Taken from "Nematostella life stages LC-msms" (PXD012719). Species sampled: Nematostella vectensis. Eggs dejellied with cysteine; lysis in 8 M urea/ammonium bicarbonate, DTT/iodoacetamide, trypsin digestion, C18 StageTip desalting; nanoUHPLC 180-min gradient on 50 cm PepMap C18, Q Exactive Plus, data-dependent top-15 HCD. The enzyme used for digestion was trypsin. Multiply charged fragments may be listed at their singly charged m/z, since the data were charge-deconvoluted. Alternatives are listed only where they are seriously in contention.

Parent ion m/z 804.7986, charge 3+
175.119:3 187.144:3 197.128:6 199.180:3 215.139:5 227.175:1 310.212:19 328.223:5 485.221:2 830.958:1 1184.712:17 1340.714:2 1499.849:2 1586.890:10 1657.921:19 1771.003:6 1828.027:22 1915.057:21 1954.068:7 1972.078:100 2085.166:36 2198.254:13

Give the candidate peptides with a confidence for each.
LTLLGSGLASISDIREIVASQIR
ID confidence: 0.99

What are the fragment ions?
* 1972.078 = y19
* 2085.166 = y20
* 1828.027 = y17
* 1915.057 = y18
* 1657.921 = y15
* 310.212 = b3-H2O
* 1184.712 = y10
* 2198.254 = y21
* 1586.890 = y14
* 1954.068 = y19-H2O
* 197.128 = b2-H2O
* 1771.003 = y16
* 215.139 = b2
* 328.223 = b3
* 175.119 = y1
* 199.180 = internal LL-CO
* 187.144 = a2
* 1499.849 = y13
* 227.175 = internal LL

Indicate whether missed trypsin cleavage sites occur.
It contains 1, located after R15.